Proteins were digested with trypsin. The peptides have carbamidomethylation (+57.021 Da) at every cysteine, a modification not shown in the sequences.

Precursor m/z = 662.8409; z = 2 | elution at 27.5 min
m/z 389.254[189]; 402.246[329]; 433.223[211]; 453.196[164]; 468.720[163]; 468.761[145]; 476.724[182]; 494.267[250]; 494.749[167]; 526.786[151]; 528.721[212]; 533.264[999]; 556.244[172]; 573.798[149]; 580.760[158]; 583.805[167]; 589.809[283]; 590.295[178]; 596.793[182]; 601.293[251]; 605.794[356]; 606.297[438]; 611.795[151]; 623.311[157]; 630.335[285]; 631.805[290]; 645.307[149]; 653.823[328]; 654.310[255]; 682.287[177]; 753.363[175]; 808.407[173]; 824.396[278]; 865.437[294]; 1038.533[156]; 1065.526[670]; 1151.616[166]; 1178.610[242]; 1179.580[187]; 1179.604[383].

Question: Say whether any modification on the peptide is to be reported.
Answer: Modifications to report: none.

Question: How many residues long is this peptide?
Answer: Number of residues: 11.

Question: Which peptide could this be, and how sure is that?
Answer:
- KVHEEEIAELQ (very likely)

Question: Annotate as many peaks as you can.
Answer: b9++ 533.264 | b9 1065.526 | b5-NH3 606.297 | precursor-H2O++ 653.823 | b7 865.437 | b10++ 589.809 | b4 494.267 | b10 1178.610 | b7++ 433.223 | b5 623.311

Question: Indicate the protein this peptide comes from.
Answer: Neurofilament light polypeptide (NEFL, P07196), residues 225 to 235.

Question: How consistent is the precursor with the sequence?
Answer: The error is +0.2 ppm relative to the theoretical m/z of 662.8408.

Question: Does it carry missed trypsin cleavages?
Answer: Yes; the enzyme missed 1, after K1.

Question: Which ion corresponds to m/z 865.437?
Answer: Peak at m/z 865.437, assigned b7: the first 7 residues (KVHEEEI), charge 1+.